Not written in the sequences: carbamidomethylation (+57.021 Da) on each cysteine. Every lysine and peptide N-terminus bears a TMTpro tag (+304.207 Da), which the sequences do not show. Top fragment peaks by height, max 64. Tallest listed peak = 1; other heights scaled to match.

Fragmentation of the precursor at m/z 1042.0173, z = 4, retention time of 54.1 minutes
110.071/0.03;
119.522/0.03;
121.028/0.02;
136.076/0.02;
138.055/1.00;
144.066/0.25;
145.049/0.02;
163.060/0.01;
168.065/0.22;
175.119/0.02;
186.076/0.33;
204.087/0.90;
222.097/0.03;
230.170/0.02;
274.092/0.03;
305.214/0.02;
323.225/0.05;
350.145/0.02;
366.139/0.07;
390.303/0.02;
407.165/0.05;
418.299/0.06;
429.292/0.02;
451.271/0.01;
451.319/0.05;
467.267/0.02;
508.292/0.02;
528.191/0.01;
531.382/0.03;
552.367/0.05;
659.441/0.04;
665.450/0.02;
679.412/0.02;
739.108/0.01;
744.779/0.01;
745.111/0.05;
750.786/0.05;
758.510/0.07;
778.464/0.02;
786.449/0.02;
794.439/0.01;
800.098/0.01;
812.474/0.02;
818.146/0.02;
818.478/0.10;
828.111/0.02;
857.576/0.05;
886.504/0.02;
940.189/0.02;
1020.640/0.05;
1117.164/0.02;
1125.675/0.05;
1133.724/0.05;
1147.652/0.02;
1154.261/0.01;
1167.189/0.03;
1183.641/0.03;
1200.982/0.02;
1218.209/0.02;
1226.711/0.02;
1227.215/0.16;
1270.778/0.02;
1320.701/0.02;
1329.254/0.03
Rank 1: LLQVVYLHSNNITK, glycosylated (about 1915 Da of glycan, composition uncertain) (0.90)
Precursor neutral mass: 4164.040 Da
Fragment ions:
110.071	imm H
136.076	imm Y
138.055	HexNAc fragment
144.066	HexNAc fragment
168.065	HexNAc-2H2O
186.076	HexNAc-H2O
204.087	HexNAc
305.214	cleaved tag
366.139	HexHexNAc
390.303	a1
418.299	b1
451.319	y1
528.191	Hex2HexNAc
531.382	b2
552.367	y2
659.441	b3
665.450	y3
679.412	b9++
750.786	Y0+++
758.510	b4
818.478	Y1+++
857.576	b5
940.189	Y3+++
1020.640	b6
1125.675	Y0++
1133.724	b7
1227.215	Y1++
1270.778	b8

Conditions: Sample from Homo sapiens. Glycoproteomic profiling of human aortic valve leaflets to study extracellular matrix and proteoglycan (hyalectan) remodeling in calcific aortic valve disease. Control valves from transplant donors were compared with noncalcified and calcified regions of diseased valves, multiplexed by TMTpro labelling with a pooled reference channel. Digestion enzyme: trypsin. The instrument was Orbitrap Ascend, and the fragmentation method was HCD.